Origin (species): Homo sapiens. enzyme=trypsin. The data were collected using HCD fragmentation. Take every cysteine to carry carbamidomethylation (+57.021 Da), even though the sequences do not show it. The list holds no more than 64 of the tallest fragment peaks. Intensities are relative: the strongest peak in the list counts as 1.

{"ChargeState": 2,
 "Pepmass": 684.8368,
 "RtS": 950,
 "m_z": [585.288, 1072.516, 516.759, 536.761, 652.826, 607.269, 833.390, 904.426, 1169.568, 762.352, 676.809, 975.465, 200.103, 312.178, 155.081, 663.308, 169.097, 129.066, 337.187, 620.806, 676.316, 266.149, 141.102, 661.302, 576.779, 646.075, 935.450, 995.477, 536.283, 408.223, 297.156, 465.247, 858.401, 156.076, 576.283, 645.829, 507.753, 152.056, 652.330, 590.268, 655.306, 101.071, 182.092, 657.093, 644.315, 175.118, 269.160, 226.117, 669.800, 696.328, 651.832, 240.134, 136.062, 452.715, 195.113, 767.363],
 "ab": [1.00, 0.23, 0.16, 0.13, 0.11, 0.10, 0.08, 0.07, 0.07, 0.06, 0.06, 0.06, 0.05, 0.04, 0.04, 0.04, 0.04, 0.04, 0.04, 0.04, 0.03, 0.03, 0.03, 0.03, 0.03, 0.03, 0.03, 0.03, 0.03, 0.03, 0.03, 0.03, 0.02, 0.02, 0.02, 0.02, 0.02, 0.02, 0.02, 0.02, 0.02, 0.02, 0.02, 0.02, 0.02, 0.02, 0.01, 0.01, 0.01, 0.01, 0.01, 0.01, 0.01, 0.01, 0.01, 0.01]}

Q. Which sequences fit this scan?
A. GAAPPAAATAYDRH
Chance of being right: 99%
Could also be: none

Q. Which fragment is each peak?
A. y1 at 156.076, y2 at 312.178, y4 at 590.268, y5 at 661.302, y6 at 762.352, y7 at 833.390, y8 at 904.426, y8 2+ at 452.715, y9 at 975.465, y10 at 1072.516, y10 2+ at 536.761, y11 at 1169.568, y11 2+ at 585.288, y12 2+ at 620.806, b2 at 129.066, b3 at 200.103, b4 at 297.156, b6 at 465.247, b7 at 536.283, y11-H2O 2+ at 576.283, y11-NH3 2+ at 576.779, b3-H2O at 182.092, a2 at 101.071, a4 at 269.160, precursor-NH3 2+ at 676.316, internal AP-CO at 141.102, internal AP at 169.097, internal PP at 195.113, internal AAP at 240.134, internal APP at 266.149, internal AAPP at 337.187, internal PPAAA at 408.223

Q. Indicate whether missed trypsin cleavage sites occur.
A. Uncut after R13; total 1.

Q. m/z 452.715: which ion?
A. Ion: y8 2+. m/z: 452.715. Corresponds to the last 8 residues (AATAYDRH), charge 2+.

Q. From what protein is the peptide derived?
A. Paired box protein Pax-5 (PAX5, Q02548), residues 378 to 391.

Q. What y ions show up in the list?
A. y1, y2, y4, y5, y6, y7, y8, y9, y10, y11 and y12.